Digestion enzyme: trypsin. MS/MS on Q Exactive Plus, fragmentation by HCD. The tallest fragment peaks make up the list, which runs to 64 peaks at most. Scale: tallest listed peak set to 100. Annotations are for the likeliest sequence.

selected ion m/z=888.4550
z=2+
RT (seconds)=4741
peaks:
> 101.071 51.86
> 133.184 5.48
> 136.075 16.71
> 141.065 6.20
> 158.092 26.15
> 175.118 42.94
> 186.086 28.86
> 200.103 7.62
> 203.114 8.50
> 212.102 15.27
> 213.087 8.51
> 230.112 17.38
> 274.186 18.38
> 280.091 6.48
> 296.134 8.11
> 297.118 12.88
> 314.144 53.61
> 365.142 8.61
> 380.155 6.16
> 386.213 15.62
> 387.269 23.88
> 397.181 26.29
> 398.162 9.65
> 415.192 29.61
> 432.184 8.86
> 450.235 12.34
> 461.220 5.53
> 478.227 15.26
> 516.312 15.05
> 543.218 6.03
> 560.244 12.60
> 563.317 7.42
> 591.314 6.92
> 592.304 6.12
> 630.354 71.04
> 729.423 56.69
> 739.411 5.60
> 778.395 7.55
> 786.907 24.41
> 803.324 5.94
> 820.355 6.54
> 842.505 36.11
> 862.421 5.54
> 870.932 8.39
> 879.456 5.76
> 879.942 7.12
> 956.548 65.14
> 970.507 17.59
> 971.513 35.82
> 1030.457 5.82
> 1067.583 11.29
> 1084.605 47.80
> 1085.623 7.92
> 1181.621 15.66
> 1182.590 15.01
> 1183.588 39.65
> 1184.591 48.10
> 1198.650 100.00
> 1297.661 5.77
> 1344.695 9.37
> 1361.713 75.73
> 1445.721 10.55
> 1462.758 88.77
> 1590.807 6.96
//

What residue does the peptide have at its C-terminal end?
Residue: arginine (R).

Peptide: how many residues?
Residues: 15.

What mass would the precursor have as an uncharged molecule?
1774.895 Da; that is (m/z − 1.00728) times 2.

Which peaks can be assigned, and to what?
imm Q (101.071), imm Y (136.075), a2 (158.092), y1 (175.118), b2 (186.086), internal AQ (200.103), internal QT-18 (212.102), internal QT (230.112), y2 (274.186), b3-18 (296.134), b3-17 (297.118), b3 (314.144), y3 (387.269), b4-18 (397.181), b4-17 (398.162), b4 (415.192), y4 (516.312), b5-18 (560.244), y10-17^2+ (591.314), y5 (630.354), y6 (729.423), y13-18^2+ (786.907), b7-17 (803.324), b7 (820.355), y7 (842.505), p-17^2+ (879.942), y8 (956.548), b9-17 (1030.457), y9-17 (1067.583), y9 (1084.605), y10-17 (1181.621), y10 (1198.650), y11-17 (1344.695), y11 (1361.713), y12-17 (1445.721), y12 (1462.758), y13 (1590.807)

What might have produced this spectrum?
{"NAQTYNQNLVNELVR": "99%"}

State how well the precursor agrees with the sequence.
Against the calculated m/z of 888.4554, the error is -0.4 ppm.

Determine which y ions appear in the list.
y1, y2, y3, y4, y5, y6, y7, y8, y9, y10, y11, y12 and y13.

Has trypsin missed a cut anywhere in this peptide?
Zero missed sites.